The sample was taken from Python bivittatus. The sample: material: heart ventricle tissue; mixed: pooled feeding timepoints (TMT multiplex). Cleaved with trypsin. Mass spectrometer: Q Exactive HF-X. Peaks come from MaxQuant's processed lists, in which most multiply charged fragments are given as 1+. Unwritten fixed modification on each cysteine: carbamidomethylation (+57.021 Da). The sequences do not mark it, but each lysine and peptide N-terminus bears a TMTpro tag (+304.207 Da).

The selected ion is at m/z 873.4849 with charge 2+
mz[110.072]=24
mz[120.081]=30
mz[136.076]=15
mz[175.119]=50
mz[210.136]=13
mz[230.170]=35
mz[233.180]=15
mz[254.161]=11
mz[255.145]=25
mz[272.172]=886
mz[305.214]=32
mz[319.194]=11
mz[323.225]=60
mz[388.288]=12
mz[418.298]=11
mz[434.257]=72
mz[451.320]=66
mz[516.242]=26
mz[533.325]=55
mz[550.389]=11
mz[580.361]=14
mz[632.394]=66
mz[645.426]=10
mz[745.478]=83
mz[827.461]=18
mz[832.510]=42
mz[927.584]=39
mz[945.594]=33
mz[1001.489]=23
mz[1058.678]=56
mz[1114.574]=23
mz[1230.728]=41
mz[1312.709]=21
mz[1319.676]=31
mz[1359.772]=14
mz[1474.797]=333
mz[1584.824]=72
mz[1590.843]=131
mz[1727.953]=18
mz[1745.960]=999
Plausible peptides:
  EVVISLLGDEDPR (prob. 99%)
Bond coverage: 11 of 12 | From protein: Huntingtin (HTT, A0A9F5J5A1) | Residues: 782-794
Annotation: y(1) 175.119, y(2) 272.172, y(4) 516.242, y(9) 1001.489, y(10) 1114.574, y(12) 1312.709, b(1) 434.257, b(2) 533.325, b(3) 632.394, b(4) 745.478, b(5) 832.510, b(6) 945.594, b(7) 1058.678, b(9) 1230.728, b(10) 1359.772, b(11) 1474.797, y(2)-H2O 254.161, y(2)-NH3 255.145, b(6)-H2O 927.584, precursor 1745.960, whole tag 305.214